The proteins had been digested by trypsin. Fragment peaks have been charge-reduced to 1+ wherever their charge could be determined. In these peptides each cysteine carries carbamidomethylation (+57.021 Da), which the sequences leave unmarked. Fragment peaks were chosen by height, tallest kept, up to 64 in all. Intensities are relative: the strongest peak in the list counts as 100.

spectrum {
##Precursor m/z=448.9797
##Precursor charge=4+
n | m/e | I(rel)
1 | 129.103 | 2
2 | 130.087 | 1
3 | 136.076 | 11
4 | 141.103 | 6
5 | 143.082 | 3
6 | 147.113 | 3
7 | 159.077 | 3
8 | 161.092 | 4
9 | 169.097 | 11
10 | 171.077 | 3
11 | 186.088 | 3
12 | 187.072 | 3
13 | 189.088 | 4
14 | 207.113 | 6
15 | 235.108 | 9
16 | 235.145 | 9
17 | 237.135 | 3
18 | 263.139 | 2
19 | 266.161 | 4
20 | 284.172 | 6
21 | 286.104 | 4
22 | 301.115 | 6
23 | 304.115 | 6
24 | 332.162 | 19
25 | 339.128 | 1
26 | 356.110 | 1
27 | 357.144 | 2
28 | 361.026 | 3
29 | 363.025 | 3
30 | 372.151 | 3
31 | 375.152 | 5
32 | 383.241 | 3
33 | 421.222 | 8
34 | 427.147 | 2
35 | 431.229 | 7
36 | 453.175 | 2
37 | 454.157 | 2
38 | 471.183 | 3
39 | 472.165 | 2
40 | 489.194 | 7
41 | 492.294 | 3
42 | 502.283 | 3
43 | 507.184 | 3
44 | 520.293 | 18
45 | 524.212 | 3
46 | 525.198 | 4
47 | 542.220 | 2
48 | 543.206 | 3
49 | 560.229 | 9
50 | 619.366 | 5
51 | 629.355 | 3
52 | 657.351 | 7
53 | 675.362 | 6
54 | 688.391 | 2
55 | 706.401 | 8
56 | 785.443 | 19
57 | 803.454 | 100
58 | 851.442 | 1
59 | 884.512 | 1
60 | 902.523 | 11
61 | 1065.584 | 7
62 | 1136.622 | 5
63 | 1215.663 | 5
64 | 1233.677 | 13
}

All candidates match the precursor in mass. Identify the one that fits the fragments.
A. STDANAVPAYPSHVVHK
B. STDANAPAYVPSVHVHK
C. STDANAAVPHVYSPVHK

B fits best. b and y ions that find a matching peak: 12 for A, 15 for B and 9 for C.

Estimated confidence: very high
Interpreted peaks: 129.103 is y1-H2O, 130.087 is y1-NH3, 136.076 is imm Y, 141.103 is internal AP-CO, 147.113 is y1, 159.077 is internal DA-CO, 161.092 is a2, 169.097 is internal AP, 171.077 is b2-H2O, 186.088 is internal AN, 187.072 is internal DA, 189.088 is b2, 207.113 is internal AY-CO, 235.108 is internal AY, 235.145 is internal YV-CO, 237.135 is internal VH, 263.139 is internal YV, 266.161 is y2-H2O, 284.172 is y2, 286.104 is b3-H2O, 301.115 is internal DAN, 304.115 is b3, 332.162 is internal PAY, 357.144 is b4-H2O, 372.151 is internal DANA, 375.152 is b4, 383.241 is y3, 421.222 is internal PSVH, 431.229 is internal PAYV, 471.183 is b5-H2O, 472.165 is b5-NH3, 489.194 is b5, 520.293 is internal PSVHV, 542.220 is b6-H2O, 543.206 is b6-NH3, 560.229 is b6, 619.366 is y5, 657.351 is internal PSVHVH, 688.391 is y6-H2O, 706.401 is y6, 785.443 is y7-H2O, 803.454 is y7, 884.512 is y8-H2O, 902.523 is y8, 1065.584 is y9, 1136.622 is y10, 1215.663 is y11-H2O, 1233.677 is y11